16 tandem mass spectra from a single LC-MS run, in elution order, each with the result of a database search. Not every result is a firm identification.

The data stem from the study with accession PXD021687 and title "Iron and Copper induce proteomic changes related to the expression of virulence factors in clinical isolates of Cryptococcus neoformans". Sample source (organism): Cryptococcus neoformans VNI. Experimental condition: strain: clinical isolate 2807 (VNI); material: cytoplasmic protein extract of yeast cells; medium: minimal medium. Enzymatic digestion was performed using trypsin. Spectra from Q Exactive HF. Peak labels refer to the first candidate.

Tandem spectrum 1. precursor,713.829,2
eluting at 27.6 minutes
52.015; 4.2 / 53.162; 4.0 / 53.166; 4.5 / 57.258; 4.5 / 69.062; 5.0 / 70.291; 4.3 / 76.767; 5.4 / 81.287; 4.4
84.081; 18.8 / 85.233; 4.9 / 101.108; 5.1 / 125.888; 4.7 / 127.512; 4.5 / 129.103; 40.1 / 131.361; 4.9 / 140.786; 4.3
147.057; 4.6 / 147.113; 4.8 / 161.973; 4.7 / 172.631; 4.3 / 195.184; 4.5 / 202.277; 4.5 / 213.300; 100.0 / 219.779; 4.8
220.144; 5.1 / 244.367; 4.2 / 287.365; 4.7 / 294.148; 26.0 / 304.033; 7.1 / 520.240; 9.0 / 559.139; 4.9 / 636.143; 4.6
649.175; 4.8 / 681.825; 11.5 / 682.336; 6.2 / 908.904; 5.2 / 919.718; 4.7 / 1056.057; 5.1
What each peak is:
y_1 +K 147.113
y_2 +M[Oxidation] 294.148
b_4 520.240
y_1-H2O 129.103
a_1 101.108
Imm-K-NH3 84.081
Proposed peptide: KFEDAEVQADM[Oxidation]K (confidence 0.90)
PTMs: oxidation on M11
Calculated mass: 1425.6446 Da
Bonds covered: 3 of 11
Protein's organism: Cryptococcus neoformans

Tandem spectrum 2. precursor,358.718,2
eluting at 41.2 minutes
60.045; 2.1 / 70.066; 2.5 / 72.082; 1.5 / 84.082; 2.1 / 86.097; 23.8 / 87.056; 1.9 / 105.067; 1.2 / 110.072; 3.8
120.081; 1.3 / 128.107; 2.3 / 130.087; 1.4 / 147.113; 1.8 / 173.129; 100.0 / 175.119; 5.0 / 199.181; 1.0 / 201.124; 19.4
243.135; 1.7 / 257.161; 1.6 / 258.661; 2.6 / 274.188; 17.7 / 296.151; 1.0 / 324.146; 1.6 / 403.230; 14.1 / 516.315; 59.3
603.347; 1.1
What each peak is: no assignments
Proposed peptide: no peptide assigned

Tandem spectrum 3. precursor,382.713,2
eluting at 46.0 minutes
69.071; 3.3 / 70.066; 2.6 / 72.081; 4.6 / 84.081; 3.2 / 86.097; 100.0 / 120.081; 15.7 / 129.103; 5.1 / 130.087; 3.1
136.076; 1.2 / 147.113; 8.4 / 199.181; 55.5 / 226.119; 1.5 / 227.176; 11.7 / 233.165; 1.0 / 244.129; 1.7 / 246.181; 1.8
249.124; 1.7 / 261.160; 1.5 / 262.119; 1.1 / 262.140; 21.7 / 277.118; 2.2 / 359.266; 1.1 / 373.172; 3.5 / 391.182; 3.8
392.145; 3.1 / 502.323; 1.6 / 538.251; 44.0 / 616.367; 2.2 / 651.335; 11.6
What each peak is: no assignments
Proposed peptide: not identified

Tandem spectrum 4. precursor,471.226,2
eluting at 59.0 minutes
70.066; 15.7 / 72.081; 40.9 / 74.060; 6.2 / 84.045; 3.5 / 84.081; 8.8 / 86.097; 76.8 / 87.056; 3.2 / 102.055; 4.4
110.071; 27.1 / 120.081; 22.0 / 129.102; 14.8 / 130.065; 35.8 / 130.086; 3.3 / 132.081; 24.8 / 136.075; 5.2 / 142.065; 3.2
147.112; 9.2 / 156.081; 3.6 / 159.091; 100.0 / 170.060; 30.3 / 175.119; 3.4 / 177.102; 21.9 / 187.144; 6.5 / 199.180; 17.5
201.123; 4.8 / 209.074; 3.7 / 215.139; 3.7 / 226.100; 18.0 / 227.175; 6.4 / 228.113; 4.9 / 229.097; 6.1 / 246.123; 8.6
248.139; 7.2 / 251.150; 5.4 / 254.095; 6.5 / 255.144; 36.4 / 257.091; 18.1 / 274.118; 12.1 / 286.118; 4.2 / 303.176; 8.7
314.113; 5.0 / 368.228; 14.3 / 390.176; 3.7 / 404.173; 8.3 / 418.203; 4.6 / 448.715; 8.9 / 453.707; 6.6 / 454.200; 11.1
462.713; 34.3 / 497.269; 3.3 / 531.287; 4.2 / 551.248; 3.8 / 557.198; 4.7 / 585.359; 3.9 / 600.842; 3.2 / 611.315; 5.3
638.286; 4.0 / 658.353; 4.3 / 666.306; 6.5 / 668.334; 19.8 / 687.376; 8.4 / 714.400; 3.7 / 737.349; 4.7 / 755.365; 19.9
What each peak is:
y_1 +R 175.119
y_6 668.334
y_7 +S 755.365
b_2 +WS 274.118
y_7-H2O 737.349
a_2 246.123
precursor-NH3++ 462.713
Imm-T 74.060
Imm-Y 136.075
Imm-W 159.091
Proposed peptide: WSTYGTAR (confidence 0.30)

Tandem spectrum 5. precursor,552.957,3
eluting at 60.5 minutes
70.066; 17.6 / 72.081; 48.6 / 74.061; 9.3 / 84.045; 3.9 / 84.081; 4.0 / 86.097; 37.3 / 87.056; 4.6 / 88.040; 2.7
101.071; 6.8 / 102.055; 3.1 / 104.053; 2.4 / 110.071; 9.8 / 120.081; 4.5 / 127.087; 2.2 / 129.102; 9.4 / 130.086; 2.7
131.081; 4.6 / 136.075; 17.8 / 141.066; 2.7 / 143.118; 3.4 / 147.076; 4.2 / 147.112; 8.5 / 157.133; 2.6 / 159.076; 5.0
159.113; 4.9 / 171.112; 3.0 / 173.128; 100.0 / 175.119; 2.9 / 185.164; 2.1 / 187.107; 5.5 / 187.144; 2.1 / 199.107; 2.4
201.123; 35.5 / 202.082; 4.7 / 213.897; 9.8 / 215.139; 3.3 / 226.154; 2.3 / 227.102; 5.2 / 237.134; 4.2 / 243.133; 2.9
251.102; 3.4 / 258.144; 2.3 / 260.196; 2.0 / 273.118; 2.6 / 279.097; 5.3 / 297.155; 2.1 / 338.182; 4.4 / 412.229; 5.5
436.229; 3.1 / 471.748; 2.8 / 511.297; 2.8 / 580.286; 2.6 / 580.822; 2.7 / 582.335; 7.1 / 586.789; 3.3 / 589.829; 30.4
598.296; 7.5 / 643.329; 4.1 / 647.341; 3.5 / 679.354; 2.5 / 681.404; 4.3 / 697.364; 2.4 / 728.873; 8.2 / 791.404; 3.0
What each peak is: no assignments
Proposed peptide: unknown

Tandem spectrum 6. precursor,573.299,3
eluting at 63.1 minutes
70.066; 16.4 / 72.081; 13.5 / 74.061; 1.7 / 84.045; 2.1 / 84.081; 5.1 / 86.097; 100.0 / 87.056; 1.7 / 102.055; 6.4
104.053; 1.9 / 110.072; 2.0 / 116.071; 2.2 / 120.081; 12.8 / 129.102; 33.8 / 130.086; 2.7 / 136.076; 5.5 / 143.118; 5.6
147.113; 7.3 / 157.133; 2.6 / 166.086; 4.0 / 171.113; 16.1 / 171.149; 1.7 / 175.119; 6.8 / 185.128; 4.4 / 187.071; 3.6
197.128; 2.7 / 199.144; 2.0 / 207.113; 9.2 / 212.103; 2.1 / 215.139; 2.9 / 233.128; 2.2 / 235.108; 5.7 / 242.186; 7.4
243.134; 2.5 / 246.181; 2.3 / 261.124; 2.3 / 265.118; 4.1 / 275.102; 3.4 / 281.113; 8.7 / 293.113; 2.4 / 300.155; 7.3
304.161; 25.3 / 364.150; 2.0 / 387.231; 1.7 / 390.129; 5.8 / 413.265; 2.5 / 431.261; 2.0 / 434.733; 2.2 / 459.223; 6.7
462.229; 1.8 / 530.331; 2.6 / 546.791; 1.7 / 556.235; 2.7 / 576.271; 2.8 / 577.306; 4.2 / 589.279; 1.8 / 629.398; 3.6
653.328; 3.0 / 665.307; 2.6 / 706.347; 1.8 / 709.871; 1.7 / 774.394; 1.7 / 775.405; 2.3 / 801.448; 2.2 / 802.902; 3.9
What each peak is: no assignments
Proposed peptide: unassigned

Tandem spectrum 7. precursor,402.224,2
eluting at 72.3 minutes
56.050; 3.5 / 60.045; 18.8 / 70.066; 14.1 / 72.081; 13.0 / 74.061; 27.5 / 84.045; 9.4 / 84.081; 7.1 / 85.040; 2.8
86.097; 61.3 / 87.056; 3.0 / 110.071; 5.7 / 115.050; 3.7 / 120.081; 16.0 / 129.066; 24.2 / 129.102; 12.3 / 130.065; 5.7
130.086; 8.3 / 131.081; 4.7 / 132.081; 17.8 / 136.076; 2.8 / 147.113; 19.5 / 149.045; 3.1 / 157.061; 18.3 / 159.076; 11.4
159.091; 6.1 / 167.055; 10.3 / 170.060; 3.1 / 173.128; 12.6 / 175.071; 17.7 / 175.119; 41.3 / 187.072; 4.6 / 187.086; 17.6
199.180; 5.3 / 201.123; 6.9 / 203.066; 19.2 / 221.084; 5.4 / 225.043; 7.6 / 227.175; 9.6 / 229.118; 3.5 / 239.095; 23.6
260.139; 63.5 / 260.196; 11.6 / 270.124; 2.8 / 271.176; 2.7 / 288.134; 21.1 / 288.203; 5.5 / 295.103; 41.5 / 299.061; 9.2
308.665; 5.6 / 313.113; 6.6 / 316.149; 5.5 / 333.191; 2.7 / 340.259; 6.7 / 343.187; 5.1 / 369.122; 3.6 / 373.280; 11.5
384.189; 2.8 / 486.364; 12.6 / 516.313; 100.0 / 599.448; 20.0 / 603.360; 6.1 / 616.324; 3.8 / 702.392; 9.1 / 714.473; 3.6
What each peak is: no assignments
Proposed peptide: no confident match

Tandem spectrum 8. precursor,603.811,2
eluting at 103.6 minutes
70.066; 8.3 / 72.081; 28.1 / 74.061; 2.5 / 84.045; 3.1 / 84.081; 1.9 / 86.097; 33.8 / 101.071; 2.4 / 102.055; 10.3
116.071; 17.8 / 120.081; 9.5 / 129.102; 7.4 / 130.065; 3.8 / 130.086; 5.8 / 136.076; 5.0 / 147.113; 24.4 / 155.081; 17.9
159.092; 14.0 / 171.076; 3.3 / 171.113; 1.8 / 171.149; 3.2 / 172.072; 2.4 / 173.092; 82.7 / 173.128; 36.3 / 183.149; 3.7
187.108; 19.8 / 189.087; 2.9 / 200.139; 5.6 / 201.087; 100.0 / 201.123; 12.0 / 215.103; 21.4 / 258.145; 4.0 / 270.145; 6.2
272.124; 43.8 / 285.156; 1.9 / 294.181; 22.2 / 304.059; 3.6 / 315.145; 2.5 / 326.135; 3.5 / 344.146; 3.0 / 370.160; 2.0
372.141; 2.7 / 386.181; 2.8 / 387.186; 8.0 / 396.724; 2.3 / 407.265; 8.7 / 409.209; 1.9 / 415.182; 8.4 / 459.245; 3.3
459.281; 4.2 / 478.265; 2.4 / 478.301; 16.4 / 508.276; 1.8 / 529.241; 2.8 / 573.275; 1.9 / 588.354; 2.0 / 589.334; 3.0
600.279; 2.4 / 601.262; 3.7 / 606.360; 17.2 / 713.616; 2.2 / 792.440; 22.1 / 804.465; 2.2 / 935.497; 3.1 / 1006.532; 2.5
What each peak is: no assignments
Proposed peptide: no peptide assigned

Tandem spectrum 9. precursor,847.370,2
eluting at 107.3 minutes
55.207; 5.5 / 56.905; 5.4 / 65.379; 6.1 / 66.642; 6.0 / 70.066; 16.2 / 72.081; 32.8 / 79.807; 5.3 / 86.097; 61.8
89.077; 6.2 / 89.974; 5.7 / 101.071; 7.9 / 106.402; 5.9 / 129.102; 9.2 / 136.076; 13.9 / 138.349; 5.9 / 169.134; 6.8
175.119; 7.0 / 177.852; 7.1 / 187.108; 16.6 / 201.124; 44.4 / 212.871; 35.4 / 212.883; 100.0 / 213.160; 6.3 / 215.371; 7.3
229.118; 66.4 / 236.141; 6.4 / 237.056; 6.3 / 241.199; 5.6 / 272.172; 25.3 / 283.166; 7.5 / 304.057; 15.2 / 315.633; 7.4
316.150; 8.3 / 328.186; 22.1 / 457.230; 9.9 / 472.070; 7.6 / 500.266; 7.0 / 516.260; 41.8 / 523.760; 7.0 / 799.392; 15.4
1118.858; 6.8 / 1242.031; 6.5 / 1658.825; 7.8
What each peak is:
y_1 +R 175.119
y_2 +P 272.172
y_4 +PM[Oxidation] 516.260
y_6 +PW 799.392
b_2 +DI 229.118
b_3 +V 328.186
b_4 +E 457.230
a_2 201.124
int IV 213.160
Imm-P 70.066
Imm-V 72.081
Imm-L/I 86.097
Imm-Y 136.076
Proposed peptide: DIVEC[Carbamidomethyl]DYPWPM[Oxidation]PR (confidence 0.99)
PTMs: carbamidomethylation on C5 and oxidation on M11
Calculated mass: 1692.7276 Da
Bonds covered: 7 of 12
Protein's organism: Cryptococcus neoformans

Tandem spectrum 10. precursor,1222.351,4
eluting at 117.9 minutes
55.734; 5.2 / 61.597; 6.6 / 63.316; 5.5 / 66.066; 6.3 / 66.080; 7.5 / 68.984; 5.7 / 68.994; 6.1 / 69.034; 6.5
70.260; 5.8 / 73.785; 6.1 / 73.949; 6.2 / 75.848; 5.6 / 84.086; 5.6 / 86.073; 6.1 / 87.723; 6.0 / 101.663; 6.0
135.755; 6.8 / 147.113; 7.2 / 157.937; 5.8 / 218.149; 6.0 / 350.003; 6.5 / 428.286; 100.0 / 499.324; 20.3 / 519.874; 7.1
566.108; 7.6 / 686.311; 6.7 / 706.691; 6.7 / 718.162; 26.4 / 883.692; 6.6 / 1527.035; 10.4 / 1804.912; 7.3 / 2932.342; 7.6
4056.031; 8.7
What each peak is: no assignments
Proposed peptide: unidentified

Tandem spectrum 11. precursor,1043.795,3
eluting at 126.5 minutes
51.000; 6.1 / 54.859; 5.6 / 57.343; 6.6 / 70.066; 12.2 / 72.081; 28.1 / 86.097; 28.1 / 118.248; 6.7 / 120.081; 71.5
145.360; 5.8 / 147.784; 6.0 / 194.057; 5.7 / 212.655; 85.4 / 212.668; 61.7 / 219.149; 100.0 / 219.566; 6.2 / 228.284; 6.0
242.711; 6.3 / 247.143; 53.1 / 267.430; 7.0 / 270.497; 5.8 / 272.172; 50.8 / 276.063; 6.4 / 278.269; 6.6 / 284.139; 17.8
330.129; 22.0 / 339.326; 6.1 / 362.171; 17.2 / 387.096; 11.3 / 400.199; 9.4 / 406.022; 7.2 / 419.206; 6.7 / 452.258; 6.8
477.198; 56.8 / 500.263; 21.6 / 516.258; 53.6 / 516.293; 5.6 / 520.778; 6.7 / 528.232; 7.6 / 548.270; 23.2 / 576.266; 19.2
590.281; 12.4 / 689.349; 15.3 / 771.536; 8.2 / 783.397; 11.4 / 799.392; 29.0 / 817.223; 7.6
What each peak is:
y_2 +PR 272.172
y_3 +M[Oxidation] 419.206
y_4 +P 516.258
y_6 +PW 799.392
y_6++ 400.199
b_2 +FV 247.143
b_3 +D 362.171
b_4 +D 477.198
b_5 +V 576.266
b_6 +L 689.349
y_4-CH4SO 452.258
a_2 219.149
a_5 548.270
int C[Carbamidomethyl]D 276.063
int PW 284.139
int VDD 330.129
Imm-P 70.066
Imm-V 72.081
Imm-L/I 86.097
Imm-F 120.081
Proposed peptide: FVDDVLMNGEGMKDIVEC[Carbamidomethyl]DYPWPM[Oxidation]PR (confidence 0.85)
PTMs: carbamidomethylation on C18 and oxidation on M24
Calculated mass: 3128.3752 Da
Bonds covered: 9 of 25
Protein's organism: Cryptococcus neoformans

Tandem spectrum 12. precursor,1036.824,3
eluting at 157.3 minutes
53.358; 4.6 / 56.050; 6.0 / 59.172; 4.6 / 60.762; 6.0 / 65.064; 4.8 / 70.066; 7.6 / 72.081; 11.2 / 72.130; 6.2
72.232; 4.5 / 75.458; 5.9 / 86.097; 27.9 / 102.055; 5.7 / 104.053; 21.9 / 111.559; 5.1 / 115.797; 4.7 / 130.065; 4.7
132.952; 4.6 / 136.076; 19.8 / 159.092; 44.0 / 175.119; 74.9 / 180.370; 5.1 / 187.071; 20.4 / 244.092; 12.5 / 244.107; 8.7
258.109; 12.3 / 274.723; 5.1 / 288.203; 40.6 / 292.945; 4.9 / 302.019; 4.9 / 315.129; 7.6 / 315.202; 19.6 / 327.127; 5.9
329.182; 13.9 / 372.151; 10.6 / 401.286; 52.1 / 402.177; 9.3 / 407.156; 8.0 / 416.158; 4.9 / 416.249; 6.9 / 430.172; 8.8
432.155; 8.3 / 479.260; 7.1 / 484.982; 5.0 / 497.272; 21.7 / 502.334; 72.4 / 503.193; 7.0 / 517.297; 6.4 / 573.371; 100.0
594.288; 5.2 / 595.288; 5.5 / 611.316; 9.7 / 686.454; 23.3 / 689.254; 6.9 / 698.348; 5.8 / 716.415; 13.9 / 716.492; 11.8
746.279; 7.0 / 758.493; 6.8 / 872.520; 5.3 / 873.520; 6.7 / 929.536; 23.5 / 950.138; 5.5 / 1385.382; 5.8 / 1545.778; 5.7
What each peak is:
y_1 +R 175.119
y_2 +I 288.203
y_3 +L 401.286
y_4 +T 502.334
y_5 +A 573.371
y_6 +I 686.454
y_8 +DA 872.520
y_9 +G 929.536
b_4 329.182
b_6 +PA 497.272
b_7 +N 611.316
b_8 +S 698.348
b_6-H2O 479.260
b_7-NH3 594.288
int GE 187.071
int GEG 244.092
int GW 244.107
int GEA 258.109
int GEAG 315.129
int GYGE 407.156
int GWGD 416.158
int GEGW 430.172
Imm-P 70.066
Imm-L/I 86.097
Imm-E 102.055
Imm-M 104.053
Imm-Y 136.076
Imm-W 159.092
Proposed peptide: LTGGPANSGC[Carbamidomethyl]LGYGEAGGMGEGWGDAIATLIR (confidence 0.90)
PTMs: carbamidomethylation on C10
Calculated mass: 3107.4441 Da
Bonds covered: 12 of 31
Protein's organism: Cryptococcus neoformans

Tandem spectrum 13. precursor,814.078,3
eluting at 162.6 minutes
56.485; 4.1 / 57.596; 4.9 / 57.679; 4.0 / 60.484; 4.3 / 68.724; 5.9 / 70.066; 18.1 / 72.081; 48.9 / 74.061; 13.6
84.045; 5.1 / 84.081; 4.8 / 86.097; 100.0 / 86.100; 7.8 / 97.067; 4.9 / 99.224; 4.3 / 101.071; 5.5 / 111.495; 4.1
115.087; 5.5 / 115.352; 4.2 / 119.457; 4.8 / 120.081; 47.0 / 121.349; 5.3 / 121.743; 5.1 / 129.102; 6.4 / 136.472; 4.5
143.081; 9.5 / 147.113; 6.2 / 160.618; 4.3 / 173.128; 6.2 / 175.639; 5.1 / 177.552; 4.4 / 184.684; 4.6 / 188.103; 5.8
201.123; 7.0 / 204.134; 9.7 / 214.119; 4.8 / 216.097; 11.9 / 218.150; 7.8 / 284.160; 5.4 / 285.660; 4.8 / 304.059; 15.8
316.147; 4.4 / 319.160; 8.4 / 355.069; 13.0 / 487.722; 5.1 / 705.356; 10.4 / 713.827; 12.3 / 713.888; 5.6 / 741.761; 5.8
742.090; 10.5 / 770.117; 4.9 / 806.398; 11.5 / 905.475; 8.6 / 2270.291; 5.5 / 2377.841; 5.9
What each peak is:
y_1 +K 147.113
y_1++ 74.061
y_2 +A 218.150
y_15++ 905.475
b_2 +SI 201.123
y_1-H2O 129.102
a_2 173.128
Imm-V 72.081
Imm-Q-NH3 84.045
Imm-K-NH3 84.081
Imm-L/I 86.097
Imm-Q 101.071
Proposed peptide: SISLDDLM[Oxidation]TC[Carbamidomethyl]MSLDQLRKVAK (confidence 0.25); or SISLDDLMTC[Carbamidomethyl]M[Oxidation]SLDQLRKVAK (confidence 0.25)
Positional isomers that this scan does not fully resolve.

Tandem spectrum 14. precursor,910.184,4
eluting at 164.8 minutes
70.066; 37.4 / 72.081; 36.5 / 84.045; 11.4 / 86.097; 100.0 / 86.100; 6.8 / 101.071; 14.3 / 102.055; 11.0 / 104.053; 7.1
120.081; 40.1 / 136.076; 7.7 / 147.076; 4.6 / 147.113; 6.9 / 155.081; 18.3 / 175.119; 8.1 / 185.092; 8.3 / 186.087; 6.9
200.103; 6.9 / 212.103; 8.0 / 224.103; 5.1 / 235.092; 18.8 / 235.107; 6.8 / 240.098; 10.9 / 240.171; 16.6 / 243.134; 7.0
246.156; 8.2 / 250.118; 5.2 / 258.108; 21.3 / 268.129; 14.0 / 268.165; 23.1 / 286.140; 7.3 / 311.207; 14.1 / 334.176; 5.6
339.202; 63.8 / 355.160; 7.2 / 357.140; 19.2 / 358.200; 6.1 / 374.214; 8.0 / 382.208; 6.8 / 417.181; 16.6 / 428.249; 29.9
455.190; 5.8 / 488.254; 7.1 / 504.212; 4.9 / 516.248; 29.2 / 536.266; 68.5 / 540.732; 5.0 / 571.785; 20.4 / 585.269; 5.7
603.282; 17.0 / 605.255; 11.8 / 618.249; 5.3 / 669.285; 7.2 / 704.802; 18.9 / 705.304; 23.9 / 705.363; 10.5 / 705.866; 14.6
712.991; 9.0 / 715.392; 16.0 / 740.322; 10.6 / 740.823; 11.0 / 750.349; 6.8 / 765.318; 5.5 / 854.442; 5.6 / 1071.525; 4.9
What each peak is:
y_1 +R 175.119
y_2 +A 246.156
y_3 +Q 374.214
y_6 +PML 715.392
y_6++ 358.200
y_10 1071.525
y_10++ 536.266
y_11++ +A 571.785
y_14++ +PGI 705.363
b_2 +NP 212.103
b_4 +EN 455.190
b_5 +Y 618.249
b_6 +F 765.318
int PG 155.081
int SP 185.092
int QA 200.103
int FS 235.107
int EQ-H2O 240.098
int IE 243.134
int EQ 258.108
int PST-H2O 268.129
int PGI 268.165
int PST 286.140
int PGIA 339.202
int PSGD 357.140
int PSTM 417.181
int PENY 504.212
int PSTMV 516.248
Imm-P 70.066
Imm-V 72.081
Imm-E-H2O 84.045
Imm-L/I 86.097
Imm-Q 101.071
Imm-E 102.055
Imm-M 104.053
Imm-F 120.081
Imm-Y 136.076
y_14++ M+1 705.866
Proposed peptide: NPENYFSDIEQAAFSPSTMVPGIAPSGDPMLQAR (confidence 0.90)
PTMs: none
Calculated mass: 3636.6865 Da
Bonds covered: 11 of 33
Protein's organism: Cryptococcus neoformans

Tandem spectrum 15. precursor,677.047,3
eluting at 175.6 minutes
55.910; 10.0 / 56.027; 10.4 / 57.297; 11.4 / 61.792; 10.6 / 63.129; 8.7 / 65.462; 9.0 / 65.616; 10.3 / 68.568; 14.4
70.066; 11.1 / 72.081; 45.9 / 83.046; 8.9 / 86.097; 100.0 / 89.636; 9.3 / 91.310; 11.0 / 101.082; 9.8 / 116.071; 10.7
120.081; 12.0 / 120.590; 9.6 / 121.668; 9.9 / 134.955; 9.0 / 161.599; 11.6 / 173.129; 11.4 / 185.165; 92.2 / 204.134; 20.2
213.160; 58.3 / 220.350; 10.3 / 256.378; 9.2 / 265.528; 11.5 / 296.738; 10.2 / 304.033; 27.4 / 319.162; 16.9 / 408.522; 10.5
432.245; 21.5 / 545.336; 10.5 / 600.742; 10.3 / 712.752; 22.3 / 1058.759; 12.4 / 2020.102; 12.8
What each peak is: no assignments
Proposed peptide: no confident match

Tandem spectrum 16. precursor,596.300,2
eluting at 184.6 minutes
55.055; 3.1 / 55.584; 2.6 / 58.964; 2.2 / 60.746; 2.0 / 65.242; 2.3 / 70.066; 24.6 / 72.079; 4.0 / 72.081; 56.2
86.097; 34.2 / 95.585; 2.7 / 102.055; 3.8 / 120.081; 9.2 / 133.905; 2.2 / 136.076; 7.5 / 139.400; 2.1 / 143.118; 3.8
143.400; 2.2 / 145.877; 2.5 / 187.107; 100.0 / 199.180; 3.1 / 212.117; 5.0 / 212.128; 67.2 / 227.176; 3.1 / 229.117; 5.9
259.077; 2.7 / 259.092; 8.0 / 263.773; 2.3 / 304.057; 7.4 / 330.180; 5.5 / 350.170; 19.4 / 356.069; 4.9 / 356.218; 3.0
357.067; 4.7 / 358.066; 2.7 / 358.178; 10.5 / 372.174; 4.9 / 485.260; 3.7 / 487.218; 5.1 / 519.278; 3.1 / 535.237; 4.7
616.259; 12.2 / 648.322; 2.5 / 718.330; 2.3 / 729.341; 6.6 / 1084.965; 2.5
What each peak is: no assignments
Proposed peptide: no confident match